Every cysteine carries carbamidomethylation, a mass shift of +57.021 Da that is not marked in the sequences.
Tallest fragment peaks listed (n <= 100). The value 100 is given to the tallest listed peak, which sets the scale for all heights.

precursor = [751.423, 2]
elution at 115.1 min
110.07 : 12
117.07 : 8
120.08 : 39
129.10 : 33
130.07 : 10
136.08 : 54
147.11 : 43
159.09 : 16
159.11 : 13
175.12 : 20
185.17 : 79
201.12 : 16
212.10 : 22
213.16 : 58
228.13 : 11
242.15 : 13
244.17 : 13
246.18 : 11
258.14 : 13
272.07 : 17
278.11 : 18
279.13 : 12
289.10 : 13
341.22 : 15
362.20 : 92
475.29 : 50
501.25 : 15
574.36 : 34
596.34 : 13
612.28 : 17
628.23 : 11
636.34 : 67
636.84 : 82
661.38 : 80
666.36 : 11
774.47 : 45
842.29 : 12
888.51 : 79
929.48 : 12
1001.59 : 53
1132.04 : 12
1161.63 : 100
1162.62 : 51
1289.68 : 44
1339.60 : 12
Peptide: VLQCLNISVLSQK (0.99)
Modified residues: only the fixed ones
Molecular formula: C65H116N18O20S
Theoretical neutral mass: 1500.8334 Da
Organism: Homo sapiens
Neutral mass: 1500.831 Da
Peak labels: 129.10: y_1-H2O, 147.11: y_1, 185.17: a_2, 201.12: int(IS), 213.16: b_2, 228.13: int(LN), 242.15: int(LQ), 258.14: y_2-NH3, 289.10: int(QC), 341.22: b_3, 362.20: y_3, 475.29: y_4, 501.25: b_4, 574.36: y_5, 636.34: y_11-H2O^2+, 636.84: y_11-NH3^2+, 661.38: y_6, 774.47: y_7, 888.51: y_8, 1001.59: y_9, 1161.63: y_10, 1289.68: y_11

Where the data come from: Organism: Homo sapiens. The sample: strain: OVCAR433; material: exosomes from cell culture; health: epithelial ovarian cancer; method: Q Exactive LC-MS/MS. Proteins were cut into peptides with trypsin. These are HCD spectra.